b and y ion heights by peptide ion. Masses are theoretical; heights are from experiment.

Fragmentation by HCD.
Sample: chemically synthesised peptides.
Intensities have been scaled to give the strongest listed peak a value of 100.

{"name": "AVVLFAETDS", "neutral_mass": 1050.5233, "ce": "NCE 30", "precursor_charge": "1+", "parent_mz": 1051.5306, "MZ": [171.113, 221.077, 270.181, 322.124, 383.265, 451.167, 522.204, 530.334, 601.371, 669.273, 730.413, 782.357], "height": [23.0, 3.0, 100.0, 6.0, 48.0, 4.0, 3.0, 15.0, 13.0, 2.0, 3.0, 3.0], "label": ["b2", "y2", "b3", "y3", "b4", "y4", "y5", "b5", "b6", "y6", "b7", "y7"]}

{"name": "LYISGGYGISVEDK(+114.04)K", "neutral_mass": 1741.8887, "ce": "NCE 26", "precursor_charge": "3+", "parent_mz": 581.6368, "MZ": [147.113, 277.155, 366.698, 389.251, 390.239, 410.214, 466.756, 477.271, 495.267, 504.278, 576.798, 591.314, 605.309, 633.320, 633.820, 677.336, 732.389, 733.878, 811.398, 815.410, 819.421, 924.483, 932.505, 989.526, 1011.515, 1266.632, 1353.664], "height": [7.0, 58.0, 5.0, 14.0, 6.0, 12.0, 2.0, 4.0, 2.0, 18.0, 3.0, 2.0, 6.0, 42.0, 16.0, 48.0, 25.0, 100.0, 23.0, 28.0, 86.0, 6.0, 7.0, 21.0, 4.0, 5.0, 3.0], "label": ["y1", "b2", "y5++", "y2", "b3", "y6++", "y7++", "b4", "y8++", "y3", "y9++", "b6", "y10++", "y4", "y11++", "y12++", "y5", "y13++", "b8", "y14++", "y6", "b9", "y7", "y8", "b10", "y11", "y12"]}

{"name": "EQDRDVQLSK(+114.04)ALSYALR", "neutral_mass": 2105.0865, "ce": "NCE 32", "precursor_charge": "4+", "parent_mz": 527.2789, "MZ": [175.119, 258.108, 261.655, 288.203, 305.171, 322.635, 359.240, 372.170, 436.199, 492.741, 518.301, 522.303, 561.817, 609.336, 617.002, 618.359, 644.263, 722.420, 743.332, 793.457, 871.390, 984.474, 1035.595, 1071.506, 1122.627], "height": [15.0, 2.0, 4.0, 13.0, 1.0, 1.0, 45.0, 2.0, 4.0, 1.0, 10.0, 47.0, 13.0, 100.0, 1.0, 7.0, 9.0, 39.0, 15.0, 42.0, 11.0, 5.0, 3.0, 5.0, 4.0], "label": ["y1", "b2", "y4++", "y2", "y5++", "b5++", "y3", "b6++", "b7++", "b8++", "y8++", "y4", "y9++", "y5", "y15+++", "y10++", "b5", "y6", "b6", "y7", "b7", "b8", "y8", "b9", "y9"]}

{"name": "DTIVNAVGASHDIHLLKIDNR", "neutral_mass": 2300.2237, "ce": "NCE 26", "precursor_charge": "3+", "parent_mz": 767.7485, "MZ": [175.119, 217.082, 289.162, 330.166, 404.189, 429.234, 504.801, 517.273, 543.277, 561.343, 614.314, 645.368, 687.386, 715.855, 730.902, 758.452, 766.421, 772.397, 794.931, 844.466, 871.536, 879.984, 937.006, 986.540, 1007.042, 1008.595, 1043.082, 1121.679, 1180.559], "height": [5.0, 12.0, 27.0, 30.0, 3.0, 13.0, 3.0, 5.0, 3.0, 10.0, 13.0, 5.0, 5.0, 4.0, 9.0, 5.0, 10.0, 3.0, 94.0, 68.0, 3.0, 30.0, 100.0, 62.0, 19.0, 4.0, 9.0, 4.0, 3.0], "label": ["y1", "b2", "y2", "b3", "y3", "b4", "y8++", "y4", "b5", "y9++", "b6", "y5", "y11++", "b14++", "y12++", "y6", "y13++", "b15++", "y14++", "y15++", "y7", "y16++", "y17++", "y18++", "b19++", "y8", "y19++", "y9", "b12"]}

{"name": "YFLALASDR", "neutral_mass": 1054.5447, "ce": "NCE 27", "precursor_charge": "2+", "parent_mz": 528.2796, "MZ": [175.119, 281.153, 290.146, 311.139, 373.214, 377.178, 424.223, 446.748, 448.215, 495.260, 561.299, 608.344, 632.336, 745.420, 892.489], "height": [5.0, 2.0, 1.0, 76.0, 5.0, 12.0, 23.0, 2.0, 38.0, 11.0, 49.0, 3.0, 71.0, 100.0, 10.0], "label": ["y1", "y5++", "y2", "b2", "y7++", "y3", "b3", "y8++", "y4", "b4", "y5", "b5", "y6", "y7", "y8"]}

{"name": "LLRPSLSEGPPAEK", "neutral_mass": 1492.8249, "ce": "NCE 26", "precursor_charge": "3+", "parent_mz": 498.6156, "MZ": [147.113, 227.175, 271.153, 276.155, 284.184, 299.663, 340.726, 347.193, 364.185, 383.277, 384.242, 407.701, 444.245, 448.764, 477.274, 525.801, 541.298, 556.285, 567.361, 598.320, 634.336, 680.445, 690.878, 727.362, 767.477, 814.394, 896.520, 953.541], "height": [5.0, 5.0, 20.0, 3.0, 3.0, 12.0, 9.0, 7.0, 1.0, 11.0, 23.0, 7.0, 32.0, 10.0, 15.0, 1.0, 56.0, 2.0, 30.0, 100.0, 26.0, 62.0, 24.0, 40.0, 30.0, 28.0, 12.0, 13.0], "label": ["y1", "b2", "y5++", "y2", "b5++", "y6++", "b6++", "y3", "y7++", "b3", "b7++", "y8++", "y4", "b8++", "b9++", "b10++", "y5", "y11++", "b5", "y6", "y12++", "b6", "y13++", "y7", "b7", "y8", "b8", "b9"]}

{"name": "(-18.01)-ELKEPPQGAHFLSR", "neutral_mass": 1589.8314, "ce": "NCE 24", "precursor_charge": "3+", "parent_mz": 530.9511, "MZ": [175.119, 225.123, 330.185, 353.218, 365.703, 375.235, 394.214, 402.716, 431.227, 458.243, 482.261, 506.770, 522.303, 555.296, 579.314, 608.809, 619.817, 659.362, 676.366, 683.865, 730.399, 787.421, 915.480, 932.484], "height": [3.0, 2.0, 7.0, 4.0, 1.0, 3.0, 4.0, 2.0, 4.0, 1.0, 29.0, 8.0, 10.0, 100.0, 3.0, 1.0, 7.0, 5.0, 1.0, 2.0, 1.0, 3.0, 1.0, 3.0], "label": ["y1", "b2", "y5++", "b3", "y6++", "y3", "y7++", "b7++", "b8++", "y8++", "b4", "y9++", "y4", "y10++", "b5", "b11++", "y11++", "y5", "b6", "y12++", "y6", "y7", "y8", "b9"]}

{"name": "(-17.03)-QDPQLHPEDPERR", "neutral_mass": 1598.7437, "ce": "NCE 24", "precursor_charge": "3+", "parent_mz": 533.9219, "MZ": [166.114, 175.119, 279.161, 324.119, 331.220, 336.675, 449.723, 452.178, 518.252, 557.315, 565.262, 574.794, 638.823, 687.350, 702.321, 928.416, 1043.443, 1269.538], "height": [7.0, 1.0, 100.0, 1.0, 1.0, 6.0, 48.0, 12.0, 40.0, 2.0, 3.0, 11.0, 3.0, 2.0, 13.0, 2.0, 21.0, 1.0], "label": ["y2++", "y1", "y4++", "b3", "y2", "y5++", "y7++", "b4", "y8++", "y4", "b5", "y9++", "y10++", "y11++", "b6", "b8", "b9", "b11"]}